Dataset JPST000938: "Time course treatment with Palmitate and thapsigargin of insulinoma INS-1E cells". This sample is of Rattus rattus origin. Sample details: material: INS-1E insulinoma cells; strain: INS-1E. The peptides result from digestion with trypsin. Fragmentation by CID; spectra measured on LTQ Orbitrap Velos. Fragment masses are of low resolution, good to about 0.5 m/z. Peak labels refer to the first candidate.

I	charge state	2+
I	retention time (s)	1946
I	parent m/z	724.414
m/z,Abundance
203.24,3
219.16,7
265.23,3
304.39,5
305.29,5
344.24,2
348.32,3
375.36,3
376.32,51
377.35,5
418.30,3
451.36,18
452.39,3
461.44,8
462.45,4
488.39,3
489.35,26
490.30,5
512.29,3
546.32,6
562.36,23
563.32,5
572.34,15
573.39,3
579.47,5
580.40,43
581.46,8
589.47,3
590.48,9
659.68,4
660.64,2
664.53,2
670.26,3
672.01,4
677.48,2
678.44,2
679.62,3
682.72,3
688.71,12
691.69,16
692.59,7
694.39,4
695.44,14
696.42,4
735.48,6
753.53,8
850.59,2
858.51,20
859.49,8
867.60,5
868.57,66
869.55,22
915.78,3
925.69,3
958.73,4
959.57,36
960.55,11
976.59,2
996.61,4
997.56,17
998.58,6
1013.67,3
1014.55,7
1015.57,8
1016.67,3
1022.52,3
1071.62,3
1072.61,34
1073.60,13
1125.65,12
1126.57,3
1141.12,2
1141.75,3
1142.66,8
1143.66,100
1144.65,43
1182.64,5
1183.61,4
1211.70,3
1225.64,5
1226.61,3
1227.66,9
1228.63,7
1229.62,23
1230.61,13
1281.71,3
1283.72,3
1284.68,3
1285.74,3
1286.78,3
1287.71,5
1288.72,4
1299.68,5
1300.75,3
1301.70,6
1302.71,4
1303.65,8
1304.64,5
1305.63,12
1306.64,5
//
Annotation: 348.32 (a1), 376.32 (b1), 377.35 (b1 M+1), 451.36 (y1), 452.39 (y1 M+1), 461.44 (a2), 489.35 (b2), 490.30 (b2 M+1), 562.36 (a3 or y2-H2O), 572.34 (b3-H2O), 573.39 (b3-H2O M+1), 580.40 (y2), 581.46 (y2 M+1), 590.48 (b3), 677.48 (y3-H2O), 695.44 (y3), 696.42 (y3 M+1), 735.48 (b4-H2O), 753.53 (b4), 850.59 (b5-H2O), 858.51 (y4), 859.49 (y4 M+1), 868.57 (b5), 869.55 (b5 M+1), 959.57 (y5), 960.55 (y5 M+1), 997.56 (b6), 998.58 (b6 M+1), 1072.61 (y6), 1073.60 (y6 M+1)
Assignment: (itraq8)-ALTYDEK(itraq8) [99%]
Mods: an iTRAQ 8-plex tag on the N-terminus and an iTRAQ 8-plex tag on K7; Chemical formula: C51[13C]14H106N14[15N]2O20; Share of listed intensity explained: 50%; Backbone bonds with an ion: 6 of 6; Residues whose order the peaks leave open: none